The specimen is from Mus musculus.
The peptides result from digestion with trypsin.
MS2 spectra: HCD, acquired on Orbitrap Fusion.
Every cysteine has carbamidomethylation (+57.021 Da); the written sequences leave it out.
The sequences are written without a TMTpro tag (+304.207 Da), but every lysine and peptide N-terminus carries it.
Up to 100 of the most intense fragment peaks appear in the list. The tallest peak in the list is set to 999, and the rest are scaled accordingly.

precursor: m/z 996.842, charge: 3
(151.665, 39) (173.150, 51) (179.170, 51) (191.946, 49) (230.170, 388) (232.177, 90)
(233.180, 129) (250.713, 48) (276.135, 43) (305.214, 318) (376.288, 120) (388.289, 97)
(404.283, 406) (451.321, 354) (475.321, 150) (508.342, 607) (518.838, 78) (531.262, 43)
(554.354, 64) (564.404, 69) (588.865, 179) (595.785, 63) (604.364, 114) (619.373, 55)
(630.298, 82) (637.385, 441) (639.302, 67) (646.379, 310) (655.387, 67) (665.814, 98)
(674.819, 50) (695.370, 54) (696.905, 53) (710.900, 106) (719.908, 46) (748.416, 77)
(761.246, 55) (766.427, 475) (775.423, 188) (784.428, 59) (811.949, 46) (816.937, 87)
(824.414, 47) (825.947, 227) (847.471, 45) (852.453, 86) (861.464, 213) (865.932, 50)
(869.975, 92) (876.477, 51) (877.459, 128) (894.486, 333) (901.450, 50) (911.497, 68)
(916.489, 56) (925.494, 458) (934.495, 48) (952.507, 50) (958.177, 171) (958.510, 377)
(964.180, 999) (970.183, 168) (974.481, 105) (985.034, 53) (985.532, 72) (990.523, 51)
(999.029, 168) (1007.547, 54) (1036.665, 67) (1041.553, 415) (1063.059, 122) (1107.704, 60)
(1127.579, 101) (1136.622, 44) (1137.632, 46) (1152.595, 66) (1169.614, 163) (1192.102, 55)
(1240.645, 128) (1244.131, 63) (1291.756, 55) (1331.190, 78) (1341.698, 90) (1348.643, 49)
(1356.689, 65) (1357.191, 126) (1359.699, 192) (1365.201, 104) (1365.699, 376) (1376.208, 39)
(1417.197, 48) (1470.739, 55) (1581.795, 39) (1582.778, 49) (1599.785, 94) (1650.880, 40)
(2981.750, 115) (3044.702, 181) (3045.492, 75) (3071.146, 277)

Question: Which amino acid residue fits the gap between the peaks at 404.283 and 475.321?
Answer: Gap 71.038: alanine (A), residue mass 71.037.

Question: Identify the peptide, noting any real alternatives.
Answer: VAEKAS[Phospho]DEETAQFQEEGK
Probability correct: 0.99

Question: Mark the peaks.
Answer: {"964.180": "p-H3PO4 3+", "508.342": "y2", "766.427": "y4", "925.494": "b12-H3PO4 2+", "637.385": "y3", "1041.553": "y6", "404.283": "b1", "451.321": "y1", "894.486": "y5", "305.214": "tag ion", "646.379": "b7-H3PO4 2+", "825.947": "b10-H3PO4 2+", "861.464": "b11-H3PO4 2+", "775.423": "b9-H3PO4 2+", "588.865": "b6-H3PO4 2+", "999.029": "b13-H3PO4 2+", "1169.614": "y7", "475.321": "b2", "877.459": "y5-NH3", "1240.645": "y8", "1063.059": "b14-H3PO4 2+", "376.288": "a1", "604.364": "b3", "710.900": "b8-H3PO4 2+", "974.481": "b12 2+", "1127.579": "b15-H3PO4 2+", "1599.785": "y11", "1341.698": "y9", "518.838": "b4 2+", "748.416": "y4-H2O", "1036.665": "b4", "1152.595": "y7-NH3", "554.354": "b5 2+", "1244.131": "y17-H3PO4 2+", "1107.704": "b5", "619.373": "y3-H2O", "1470.739": "y10", "1291.756": "b7-H3PO4", "1192.102": "b16-H3PO4 2+", "695.370": "b7 2+", "876.477": "y5-H2O", "865.932": "b10-H2O 2+", "901.450": "b11-H2O 2+", "824.414": "b9 2+", "276.135": "internal QF", "1650.880": "b10-H3PO4"}

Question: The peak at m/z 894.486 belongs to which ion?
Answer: m/z 894.486 is y5: the last 5 residues (QEEGK), charge 1+.